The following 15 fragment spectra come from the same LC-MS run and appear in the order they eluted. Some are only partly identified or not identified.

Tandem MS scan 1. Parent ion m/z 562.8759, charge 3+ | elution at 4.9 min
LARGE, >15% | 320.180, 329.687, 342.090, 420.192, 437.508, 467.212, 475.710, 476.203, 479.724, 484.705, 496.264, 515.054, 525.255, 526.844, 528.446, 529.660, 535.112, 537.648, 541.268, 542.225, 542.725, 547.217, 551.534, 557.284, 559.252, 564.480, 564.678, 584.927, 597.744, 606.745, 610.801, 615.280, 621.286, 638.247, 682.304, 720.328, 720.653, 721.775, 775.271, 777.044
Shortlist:
- EDDDEDESHSHESR [0.90]
Molecular formula: C63H91N21O34; Calculated mass: 1685.6037 Da; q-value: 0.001; Precursor neutral mass: 1685.606 Da; Cleavage: one end was not made by the enzyme; Residues whose order the peaks leave open: E1-D2, S8-H9, S10-R14
Fragment matches: 615.280 [y5+]; 420.192 [y7++]; 484.705 [y8++]; 542.225 [y9++]; 606.745 [y10++]; 721.775 [y12++]; 475.710 [y8-H2O++]; 476.203 [y8-NH3++]; 597.744 [y10-H2O++]; 342.090 [b3-H2O+]; 542.725 [y9++ 13C]

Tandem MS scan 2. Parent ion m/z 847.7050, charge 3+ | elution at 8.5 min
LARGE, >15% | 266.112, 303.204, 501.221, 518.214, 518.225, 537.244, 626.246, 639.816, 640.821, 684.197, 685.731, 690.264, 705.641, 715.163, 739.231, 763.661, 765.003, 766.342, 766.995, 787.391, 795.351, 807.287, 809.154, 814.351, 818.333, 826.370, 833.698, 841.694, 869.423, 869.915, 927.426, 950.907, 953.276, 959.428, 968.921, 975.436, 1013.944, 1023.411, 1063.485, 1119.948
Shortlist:
- TGSGGGTGDDYGTHNTRGGGGM(ox)TGAVGK [0.50]
- another sequence or form [0.50]
Precursor neutral mass: 2540.093 Da
Fragment matches: 303.204 [y3+]; 639.816 [y14++]; 787.391 [y17++]; 518.225 [b7+]; 690.264 [b9+]; 1119.948 [b25++]; 975.436 [y20-NH3++]; 826.370 [prec-CH4SO+++]; 841.694 [prec-H2O+++]

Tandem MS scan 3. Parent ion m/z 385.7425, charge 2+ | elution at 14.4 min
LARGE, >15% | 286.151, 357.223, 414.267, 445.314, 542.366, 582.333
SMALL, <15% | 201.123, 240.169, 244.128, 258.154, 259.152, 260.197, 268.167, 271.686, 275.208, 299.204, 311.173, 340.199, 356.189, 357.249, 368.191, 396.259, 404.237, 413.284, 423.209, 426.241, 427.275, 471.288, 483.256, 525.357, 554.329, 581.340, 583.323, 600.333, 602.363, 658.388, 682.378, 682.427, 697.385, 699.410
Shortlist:
- DLPGLKK [0.45]
- DIPGLKK [0.45]
These differ only by I and L, which have the same mass.
Precursor neutral mass: 769.470 Da
Fragment matches for the first candidate: 275.208 [y2+]; 445.314 [y4+]; 542.366 [y5+]; 271.686 [y5++]; 201.123 [a2+]; 268.167 [internal-LPG]; 396.259 [internal-PGLK]

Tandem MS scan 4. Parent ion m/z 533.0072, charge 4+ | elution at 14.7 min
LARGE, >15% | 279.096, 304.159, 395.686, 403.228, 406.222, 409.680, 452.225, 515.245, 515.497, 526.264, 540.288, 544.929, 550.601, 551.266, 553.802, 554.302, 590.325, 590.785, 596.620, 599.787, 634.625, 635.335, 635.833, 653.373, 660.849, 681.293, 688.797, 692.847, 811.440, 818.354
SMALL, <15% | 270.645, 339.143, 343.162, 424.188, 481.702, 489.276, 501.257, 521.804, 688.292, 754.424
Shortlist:
- AGVDHSGGHLEEEGTIHVER [0.99]
Molecular formula: C88H137N29O33; Calculated mass: 2127.9934 Da; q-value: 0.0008; Precursor neutral mass: 2128.000 Da; Cleavage: one end was not made by the enzyme; Residues whose order the peaks leave open: G2-V3, S6-G8, E19-R20
Fragment matches: 304.159 [y2+]; 403.228 [y3+]; 540.288 [y4+]; 270.645 [y4++]; 653.373 [y5+]; 754.424 [y6+]; 811.440 [y7+]; 406.222 [y7++]; 599.787 [y10++]; 550.601 [y15+++]; 634.625 [y17+++]; 515.245 [y19++++]; 343.162 [b4+]; 681.293 [b8+]; 818.354 [b9+]; 409.680 [b9++]; 688.292 [b14++]; 526.264 [y9-H2O++]; 590.785 [y10-H2O++]; 339.143 [internal-HSGG]; 515.497 [y19++++ 13C]; 688.797 [b14++ 13C]

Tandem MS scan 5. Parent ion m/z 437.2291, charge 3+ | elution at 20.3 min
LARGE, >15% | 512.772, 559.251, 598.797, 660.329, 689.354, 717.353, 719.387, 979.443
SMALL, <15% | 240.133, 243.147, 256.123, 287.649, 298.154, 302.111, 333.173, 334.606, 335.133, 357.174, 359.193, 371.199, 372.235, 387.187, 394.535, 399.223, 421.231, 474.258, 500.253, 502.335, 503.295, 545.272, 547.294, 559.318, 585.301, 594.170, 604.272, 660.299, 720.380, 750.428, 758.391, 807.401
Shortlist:
- IGDTRSSIFDAK [0.90]
Molecular formula: C56H92N16O20; Calculated mass: 1308.6674 Da; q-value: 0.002; Precursor neutral mass: 1308.665 Da; Cleavage: one end was not made by the enzyme; Residues whose order the peaks leave open: G2-D3, R5-S7, I8-F9, D10-K12
Fragment matches: 333.173 [y3+]; 512.772 [y9++]; 598.797 [y11++]; 387.187 [b4+]; 717.353 [b7+]; 359.193 [a4+]; 689.354 [a7+]

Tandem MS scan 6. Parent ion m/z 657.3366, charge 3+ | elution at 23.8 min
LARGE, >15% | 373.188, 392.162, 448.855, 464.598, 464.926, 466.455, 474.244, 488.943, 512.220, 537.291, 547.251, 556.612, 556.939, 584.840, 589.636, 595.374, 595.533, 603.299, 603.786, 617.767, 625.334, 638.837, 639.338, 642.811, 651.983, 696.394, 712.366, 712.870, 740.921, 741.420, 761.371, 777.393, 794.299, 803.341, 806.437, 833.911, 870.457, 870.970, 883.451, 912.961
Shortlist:
- FGVNEFVNPKDHDKPVQ [0.60]
- another sequence or form [0.40]
Precursor neutral mass: 1968.988 Da
Fragment matches: 638.837 [y11++]; 712.366 [y12++]; 833.911 [y14++]; 883.451 [y15++]; 547.251 [b5+]; 639.338 [y11++ 13C]

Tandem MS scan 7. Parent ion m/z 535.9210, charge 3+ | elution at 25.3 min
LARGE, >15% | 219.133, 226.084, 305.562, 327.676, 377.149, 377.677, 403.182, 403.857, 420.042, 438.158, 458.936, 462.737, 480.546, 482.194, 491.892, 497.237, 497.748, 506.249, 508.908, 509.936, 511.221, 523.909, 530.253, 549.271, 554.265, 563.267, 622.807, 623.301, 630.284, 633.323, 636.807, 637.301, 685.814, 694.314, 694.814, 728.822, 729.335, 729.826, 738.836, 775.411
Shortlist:
- TRETHELGSNFDSL [0.90]
Molecular formula: C67H104N20O26; Calculated mass: 1604.7431 Da; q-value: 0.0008; Precursor neutral mass: 1604.741 Da; Cleavage: one end was not made by the enzyme; Residues whose order the peaks leave open: T1-E6, L7-G8, S13-L14
Fragment matches: 219.133 [y2+]; 377.677 [b6++]; 462.737 [b8++]; 506.249 [b9++]; 563.267 [b10++]; 636.807 [b11++]; 694.314 [b12++]; 497.237 [b9-H2O++]; 554.265 [b10-H2O++]; 685.814 [b12-NH3++]; 728.822 [b13-H2O++]; 530.253 [prec-NH3+++]; 694.814 [b12++ 13C]

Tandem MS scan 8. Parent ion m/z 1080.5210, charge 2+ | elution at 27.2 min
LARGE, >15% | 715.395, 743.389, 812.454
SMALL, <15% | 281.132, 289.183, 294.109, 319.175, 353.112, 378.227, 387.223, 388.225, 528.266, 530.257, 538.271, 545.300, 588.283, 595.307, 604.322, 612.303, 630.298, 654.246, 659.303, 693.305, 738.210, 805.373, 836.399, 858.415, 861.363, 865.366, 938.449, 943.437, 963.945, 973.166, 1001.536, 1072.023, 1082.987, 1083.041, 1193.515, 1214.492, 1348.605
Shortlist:
- TAIEGTGIDNTSGMPPEISAAK [0.90]
Molecular formula: C90H150N24O35S; Calculated mass: 2159.0416 Da; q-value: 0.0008; Precursor neutral mass: 2159.027 Da; Cleavage: one end was not made by the enzyme; Residues whose order the peaks leave open: T1-G7, N10-M14, P16-S19, A20-K22
Fragment matches: 289.183 [y3+]; 715.395 [y7+]; 812.454 [y8+]; 630.298 [b7+]; 743.389 [b8+]; 858.415 [b9+]; 1348.605 [b14+]; 836.399 [y17-NH3++]; 612.303 [b7-H2O+]; 1072.023 [prec-NH3++]; 595.307 [internal-PPEISA]

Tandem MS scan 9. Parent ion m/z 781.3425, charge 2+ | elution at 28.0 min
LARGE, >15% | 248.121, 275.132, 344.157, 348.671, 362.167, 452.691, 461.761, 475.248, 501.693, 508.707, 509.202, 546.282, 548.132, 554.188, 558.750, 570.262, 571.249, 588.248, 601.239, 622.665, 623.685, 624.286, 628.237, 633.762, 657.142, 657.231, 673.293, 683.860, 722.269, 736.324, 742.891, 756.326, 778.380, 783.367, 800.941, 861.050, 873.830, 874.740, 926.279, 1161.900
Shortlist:
- NQAQENAMEAISGAQ [0.90]
Molecular formula: C61H100N20O26S; Calculated mass: 1560.6838 Da; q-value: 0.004; Precursor neutral mass: 1560.670 Da; Cleavage: one end was not made by the enzyme; Residues whose order the peaks leave open: N1-E5, N6-A7, M8-E9, G13-Q15
Fragment matches: 275.132 [y3+]; 362.167 [y4+]; 475.248 [y5+]; 546.282 [y6+]; 571.249 [b5+]; 756.326 [b7+]; 344.157 [y4-H2O+]

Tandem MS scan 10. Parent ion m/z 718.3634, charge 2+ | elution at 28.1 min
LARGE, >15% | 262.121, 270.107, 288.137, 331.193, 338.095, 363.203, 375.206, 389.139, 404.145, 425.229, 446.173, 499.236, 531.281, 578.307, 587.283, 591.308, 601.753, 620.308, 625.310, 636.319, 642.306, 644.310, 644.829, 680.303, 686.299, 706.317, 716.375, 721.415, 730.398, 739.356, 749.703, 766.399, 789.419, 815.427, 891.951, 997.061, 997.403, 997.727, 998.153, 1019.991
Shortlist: not identified
Precursor neutral mass: 1434.712 Da

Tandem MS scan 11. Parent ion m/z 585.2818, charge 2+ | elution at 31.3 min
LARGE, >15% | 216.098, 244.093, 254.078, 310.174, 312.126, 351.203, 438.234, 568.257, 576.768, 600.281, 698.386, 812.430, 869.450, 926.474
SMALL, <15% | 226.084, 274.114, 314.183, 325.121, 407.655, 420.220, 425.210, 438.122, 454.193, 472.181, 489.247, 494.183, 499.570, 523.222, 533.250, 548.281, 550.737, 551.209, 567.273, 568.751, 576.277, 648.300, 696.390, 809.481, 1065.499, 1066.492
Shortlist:
- NEGGNIFSGFK [0.99]
Molecular formula: C52H76N14O17; Calculated mass: 1168.5513 Da; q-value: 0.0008; Precursor neutral mass: 1168.549 Da; Cleavage: one end was not made by the enzyme; Residues whose order the peaks leave open: N1-E2, I6-F7, G9-K11
Fragment matches: 351.203 [y3+]; 438.234 [y4+]; 698.386 [y6+]; 812.430 [y7+]; 869.450 [y8+]; 926.474 [y9+]; 244.093 [b2+]; 472.181 [b5+]; 420.220 [y4-H2O+]; 226.084 [b2-H2O+]; 216.098 [a2+]; 576.277 [prec-H2O++]; 576.768 [prec-NH3++]

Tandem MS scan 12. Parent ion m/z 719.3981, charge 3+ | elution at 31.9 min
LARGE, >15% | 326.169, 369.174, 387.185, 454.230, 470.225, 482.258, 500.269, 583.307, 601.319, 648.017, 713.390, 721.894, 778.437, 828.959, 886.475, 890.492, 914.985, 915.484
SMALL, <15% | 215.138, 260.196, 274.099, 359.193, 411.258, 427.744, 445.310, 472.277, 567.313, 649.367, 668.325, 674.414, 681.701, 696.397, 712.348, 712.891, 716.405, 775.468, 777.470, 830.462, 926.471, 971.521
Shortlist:
- LTIGDTIPDLQVDTTQGKIK [0.99]
Molecular formula: C94H162N24O33; Calculated mass: 2155.1736 Da; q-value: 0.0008; Precursor neutral mass: 2155.172 Da; Cleavage: one end was not made by the enzyme; Residues whose order the peaks leave open: P8-D9, L10-V12, T15-Q16, G17-K18, I19-K20
Fragment matches: 260.196 [y2+]; 445.310 [y4+]; 674.414 [y6+]; 775.468 [y7+]; 890.492 [y8+]; 721.894 [y13++]; 778.437 [y14++]; 828.959 [y15++]; 886.475 [y16++]; 914.985 [y17++]; 971.521 [y18++]; 648.017 [y18+++]; 681.701 [y19+++]; 215.138 [b2+]; 500.269 [b5+]; 601.319 [b6+]; 926.471 [b9+]; 712.891 [y13-H2O++]; 482.258 [b5-H2O+]; 583.307 [b6-H2O+]; 696.397 [b7-H2O+]; 472.277 [a5+]; 713.390 [prec-H2O+++]; 326.169 [internal-IPD]; 387.185 [internal-TIGD]; 454.230 [internal-PDLQ]; 668.325 [internal-PDLQVD]

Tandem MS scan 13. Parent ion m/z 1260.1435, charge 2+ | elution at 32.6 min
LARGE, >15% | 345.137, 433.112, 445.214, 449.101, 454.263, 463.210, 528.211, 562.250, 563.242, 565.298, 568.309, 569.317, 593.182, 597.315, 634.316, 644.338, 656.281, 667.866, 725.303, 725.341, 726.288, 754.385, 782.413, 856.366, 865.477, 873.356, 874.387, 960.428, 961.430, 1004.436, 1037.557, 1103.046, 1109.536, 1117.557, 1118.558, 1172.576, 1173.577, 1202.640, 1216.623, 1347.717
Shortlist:
- IATPANWKPGDPVVISPDVTNEQA [0.85]
- another sequence or form [0.15]
Molecular formula: C112H175N29O37; Calculated mass: 2518.2704 Da; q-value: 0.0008; Precursor neutral mass: 2518.272 Da; Cleavage: one end was not made by the enzyme; Residues whose order the peaks leave open: I1-T3, P4-A5, K8-V13, V14-I15, S16-V19, T20-A24
Fragment matches: 562.250 [y5+]; 960.428 [y9+]; 1172.576 [y11+]; 1117.557 [y21++]; 454.263 [b5+]; 568.309 [b6+]; 754.385 [b7+]; 1347.717 [b13+]; 856.366 [y8-NH3+]; 961.430 [y9+ 13C]; 1173.577 [y11+ 13C]

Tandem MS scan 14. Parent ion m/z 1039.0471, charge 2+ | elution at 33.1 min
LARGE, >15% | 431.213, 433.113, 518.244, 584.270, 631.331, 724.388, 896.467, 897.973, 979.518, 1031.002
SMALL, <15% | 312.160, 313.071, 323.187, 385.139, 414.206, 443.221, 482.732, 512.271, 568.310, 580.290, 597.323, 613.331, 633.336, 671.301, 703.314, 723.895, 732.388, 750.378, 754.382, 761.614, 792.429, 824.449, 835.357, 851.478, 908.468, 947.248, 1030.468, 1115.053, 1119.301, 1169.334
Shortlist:
- IATPANWKPGDPVVISPDVT [0.90]
Molecular formula: C95H149N23O29; Calculated mass: 2076.0892 Da; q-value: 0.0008; Precursor neutral mass: 2076.080 Da; Cleavage: one end was not made by the enzyme; Residues whose order the peaks leave open: I1-T3, P4-N6, K8-P9, G10-V14, P17-T20
Fragment matches: 431.213 [y4+]; 518.244 [y5+]; 631.331 [y6+]; 896.467 [y17++]; 568.310 [b6+]; 754.382 [b7+]; 979.518 [b9+]; 723.895 [b14++]; 613.331 [y6-H2O+]

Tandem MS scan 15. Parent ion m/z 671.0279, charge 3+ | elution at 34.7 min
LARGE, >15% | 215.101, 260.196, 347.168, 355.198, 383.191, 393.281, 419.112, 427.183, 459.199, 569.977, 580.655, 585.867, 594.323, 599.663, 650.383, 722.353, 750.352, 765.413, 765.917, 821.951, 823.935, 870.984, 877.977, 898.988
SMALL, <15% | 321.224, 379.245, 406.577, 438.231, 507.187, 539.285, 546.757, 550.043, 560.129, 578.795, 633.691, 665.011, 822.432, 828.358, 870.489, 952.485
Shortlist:
- DVGPLDDEGVTRVGLLDIK [0.90]
Molecular formula: C87H147N23O31; Calculated mass: 2010.0633 Da; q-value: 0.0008; Precursor neutral mass: 2010.062 Da; Cleavage: one end was not made by the enzyme; Residues whose order the peaks leave open: D1-V2, G9-R12, V13-D17, I18-K19
Fragment matches: 260.196 [y2+]; 379.245 [y7++]; 585.867 [y11++]; 650.383 [y12++]; 765.413 [y14++]; 821.951 [y15++]; 870.489 [y16++]; 580.655 [y16+++]; 898.988 [y17++]; 599.663 [y17+++]; 215.101 [b2+]; 383.191 [internal-GPLD]; 870.984 [y16++ 13C]

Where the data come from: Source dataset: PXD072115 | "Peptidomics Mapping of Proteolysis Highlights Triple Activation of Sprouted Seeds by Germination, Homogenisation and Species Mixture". Instrument of acquisition: timsTOF Pro.